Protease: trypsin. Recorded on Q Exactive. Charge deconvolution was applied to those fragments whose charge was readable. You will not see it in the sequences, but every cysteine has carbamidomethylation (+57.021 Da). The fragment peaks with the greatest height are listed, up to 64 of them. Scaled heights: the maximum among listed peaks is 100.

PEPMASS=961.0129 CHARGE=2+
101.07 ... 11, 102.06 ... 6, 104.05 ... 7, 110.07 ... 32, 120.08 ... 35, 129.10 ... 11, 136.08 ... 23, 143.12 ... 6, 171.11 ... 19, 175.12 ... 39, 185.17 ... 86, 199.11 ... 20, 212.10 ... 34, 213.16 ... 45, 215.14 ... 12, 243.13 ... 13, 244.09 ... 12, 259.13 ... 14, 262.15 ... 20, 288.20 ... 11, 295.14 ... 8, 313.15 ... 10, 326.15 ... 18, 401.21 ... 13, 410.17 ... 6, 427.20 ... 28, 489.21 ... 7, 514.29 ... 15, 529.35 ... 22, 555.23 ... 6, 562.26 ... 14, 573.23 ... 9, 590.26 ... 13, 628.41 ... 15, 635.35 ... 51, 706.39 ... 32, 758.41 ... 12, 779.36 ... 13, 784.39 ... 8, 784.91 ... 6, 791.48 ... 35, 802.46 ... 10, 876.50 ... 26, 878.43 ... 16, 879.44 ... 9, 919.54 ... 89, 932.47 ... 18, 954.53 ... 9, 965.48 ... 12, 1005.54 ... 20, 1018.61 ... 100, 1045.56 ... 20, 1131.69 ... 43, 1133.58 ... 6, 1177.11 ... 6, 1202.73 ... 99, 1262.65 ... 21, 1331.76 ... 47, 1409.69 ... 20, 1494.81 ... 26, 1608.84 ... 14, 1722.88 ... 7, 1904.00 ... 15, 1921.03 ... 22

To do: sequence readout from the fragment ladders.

The precursor is at m/z 961.0129, its charge is 2+, and its neutral mass is 1920.011 Da.

y series | from C-terminus | start H2O + H+ (19.018):
y1 175.12: +156.10 = R
y2 288.20: +113.08 = L/I
y4 529.35: +241.15 = possibly L/I + Q (order not shown)
y5 628.41: +99.06 = V
y6 791.48: +163.07 = Y
y7 919.54: +128.06 = Q
y8 1018.61: +99.07 = V
y9 1131.69: +113.08 = L/I
y10 1202.73: +71.04 = A
y11 1331.76: +129.03 = E
y12 1494.81: +163.05 = Y
Last y -> MH+ (whole peptide): 426.21 = a gap, left open

b series | from N-terminus | start H+ (1.007):
b2 199.11: +198.10 = possibly P + T (order not shown)
b3 313.15: +114.04 = N
b4 427.20: +114.05 = N
b5 590.26: +163.06 = Y

Putting the steps together: {198.10}NNYEALVQYV{241.15}LR. This is not a full sequence. L stands for leucine or isoleucine, which have the same mass.

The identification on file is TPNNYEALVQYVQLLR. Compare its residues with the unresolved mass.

198.10: TP, 198.100 by calculation
241.15: QL, 241.143 by calculation
Whole peptide: calculated 1920.011 Da, measured 1920.011.

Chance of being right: 99%
Matched peaks: 101.07: imm Q | 102.06: imm E | 136.08: imm Y | 171.11: a2 | 175.12: y1 | 185.17: internal LV-CO | 199.11: b2 | 212.10: internal PN | 213.16: internal LV | 288.20: y2 | 295.14: b3-H2O | 313.15: b3 | 326.15: internal PNN | 410.17: b4-NH3 | 427.20: b4 | 489.21: internal PNNY | 529.35: y4 | 562.26: a5 | 573.23: b5-NH3 | 590.26: b5 | 628.41: y5 | 791.48: y6 | 919.54: y7 | 1018.61: y8 | 1131.69: y9 | 1202.73: y10 | 1331.76: y11 | 1494.81: y12 | 1921.03: prec